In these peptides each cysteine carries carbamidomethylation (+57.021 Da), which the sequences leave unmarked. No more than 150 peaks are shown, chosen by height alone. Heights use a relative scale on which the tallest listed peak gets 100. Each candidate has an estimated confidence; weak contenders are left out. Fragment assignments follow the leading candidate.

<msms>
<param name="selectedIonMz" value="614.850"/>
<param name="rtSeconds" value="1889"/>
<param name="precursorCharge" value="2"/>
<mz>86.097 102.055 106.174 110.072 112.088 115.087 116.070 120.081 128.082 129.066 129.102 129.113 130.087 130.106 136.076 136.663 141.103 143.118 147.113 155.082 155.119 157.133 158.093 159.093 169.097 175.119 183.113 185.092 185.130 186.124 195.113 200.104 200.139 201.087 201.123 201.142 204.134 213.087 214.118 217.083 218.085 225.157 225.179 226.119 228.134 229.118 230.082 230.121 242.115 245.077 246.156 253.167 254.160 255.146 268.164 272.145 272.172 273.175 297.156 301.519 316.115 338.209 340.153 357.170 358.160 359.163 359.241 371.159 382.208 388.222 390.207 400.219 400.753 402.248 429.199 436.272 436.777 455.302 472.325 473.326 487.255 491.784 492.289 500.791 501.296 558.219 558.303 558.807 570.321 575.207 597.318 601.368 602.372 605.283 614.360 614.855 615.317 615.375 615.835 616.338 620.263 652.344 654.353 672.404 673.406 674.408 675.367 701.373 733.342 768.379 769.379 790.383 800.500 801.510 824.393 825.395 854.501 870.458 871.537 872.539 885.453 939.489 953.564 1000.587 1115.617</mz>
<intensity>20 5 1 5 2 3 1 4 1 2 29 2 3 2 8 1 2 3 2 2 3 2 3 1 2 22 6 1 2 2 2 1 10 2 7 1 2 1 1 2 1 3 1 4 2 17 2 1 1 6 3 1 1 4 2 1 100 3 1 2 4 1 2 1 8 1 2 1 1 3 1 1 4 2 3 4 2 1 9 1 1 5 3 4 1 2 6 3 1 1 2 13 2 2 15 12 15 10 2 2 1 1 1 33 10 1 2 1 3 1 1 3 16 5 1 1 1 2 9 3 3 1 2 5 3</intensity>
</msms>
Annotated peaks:
86.097 → Imm-L/I
102.055 → Imm-E
112.088 → Imm-R-NH3
129.113 → Imm-R
157.133 → internal LA-CO
158.093 → y_1-NH3
175.119 → y_1
185.130 → internal LA
200.139 → internal AK
201.087 → internal EA
201.123 → a_2
201.142 → internal AK isotope
217.083 → internal DE-CO
229.118 → b_2
230.121 → b_2 isotope
245.077 → internal DE
246.156 → y_2
316.115 → internal DEA
340.153 → b_3-H2O
358.160 → b_3
359.163 → b_3 isotope
359.241 → y_3
400.219 → internal EAKA
400.753 → y_7++
429.199 → b_4
436.272 → y_8++
436.777 → y_8++ isotope
455.302 → y_4-NH3
472.325 → y_4
473.326 → y_4 isotope
491.784 → y_9-H2O++
492.289 → y_9-H2O++ isotope
500.791 → y_9++
501.296 → y_9++ isotope
558.303 → y_10++
558.807 → y_10++ isotope
601.368 → y_5
602.372 → y_5 isotope
672.404 → y_6
673.406 → y_6 isotope
674.408 → y_6 2nd isotope
800.500 → y_7
801.510 → y_7 isotope
870.458 → b_8
871.537 → y_8
872.539 → y_8 isotope
1000.587 → y_9
1115.617 → y_10
Possible sequences:
1) LDEAKAELLAR: 99%
Modifications: none | Formula: C53H93N15O18 | Theoretical neutral mass: 1227.6823 Da | Intensity explained: 46% | Cleavages seen: 10 of 10 | Source protein: NAD-glutamate dehydrogenase (OGH68_13615, A0ABY6I991) | Residues: 5-15 | Organism: Streptomyces peucetius | Neutral mass: 1227.685 Da | Order taken from the database: none

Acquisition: Sample: Streptomyces peucetius subsp. caesius. Cleaved with trypsin. Setup: Q Exactive HF, HCD.